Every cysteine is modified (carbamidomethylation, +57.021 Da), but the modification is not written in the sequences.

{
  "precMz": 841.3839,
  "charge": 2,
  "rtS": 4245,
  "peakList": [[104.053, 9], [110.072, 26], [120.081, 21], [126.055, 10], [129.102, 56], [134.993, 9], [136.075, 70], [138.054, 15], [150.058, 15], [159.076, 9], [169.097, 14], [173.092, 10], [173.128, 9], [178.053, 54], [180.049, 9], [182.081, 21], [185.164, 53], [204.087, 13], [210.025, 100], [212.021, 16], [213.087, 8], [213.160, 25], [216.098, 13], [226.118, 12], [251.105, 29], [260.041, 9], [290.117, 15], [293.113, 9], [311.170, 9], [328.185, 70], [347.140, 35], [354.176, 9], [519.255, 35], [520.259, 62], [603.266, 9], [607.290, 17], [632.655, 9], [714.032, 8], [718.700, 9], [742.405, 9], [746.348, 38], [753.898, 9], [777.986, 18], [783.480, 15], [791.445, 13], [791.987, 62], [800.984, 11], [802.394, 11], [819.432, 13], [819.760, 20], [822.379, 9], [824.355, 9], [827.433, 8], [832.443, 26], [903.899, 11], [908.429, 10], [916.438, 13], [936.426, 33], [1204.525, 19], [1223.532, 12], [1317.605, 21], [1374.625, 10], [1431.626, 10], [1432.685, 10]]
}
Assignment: VIDMPEHNPGNLGGTM
Match probability: 99%
Formula: C70H112N20O24S2; Calculated monoisotopic mass: 1680.7600 Da; Precursor error: -4.0 ppm; Matched intensity: 33%; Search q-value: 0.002; Source protein: CTP synthase 2 (CTPS2, Q9NRF8); Location: 433-448; Species: Homo sapiens; Measured neutral mass: 1680.753 Da; Cleavage: one end was not made by the enzyme; Order not shown by the fragments: V1-I2, P5-H7, P9-N11
Explained peaks: 328.185 -> b3; 185.164 -> a2; 746.348 -> y8; 347.140 -> y4-18; 936.426 -> b8; 251.105 -> y2; 110.072 -> imm. H; 213.160 -> b2; 1317.605 -> b12; 1204.525 -> b11; 150.058 -> y1; 290.117 -> y3-18; 216.098 -> int. GGT; 1223.532 -> y12; 1374.625 -> b13; 908.429 -> a8; 104.053 -> imm. M; 822.379 -> b7; 603.266 -> y12-18^2

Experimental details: The sample was obtained from Homo sapiens. Sample conditions: material: prefrontal cortex, sarkosyl-insoluble filament extract; clinical group: FTLD-TDP type C; extract: sarkosyl-insoluble, chymotrypsin digest; fraction: 4. Protease for the digest: chymotrypsin. Tandem mass spectra were obtained on Q Exactive Plus by means of HCD fragmentation.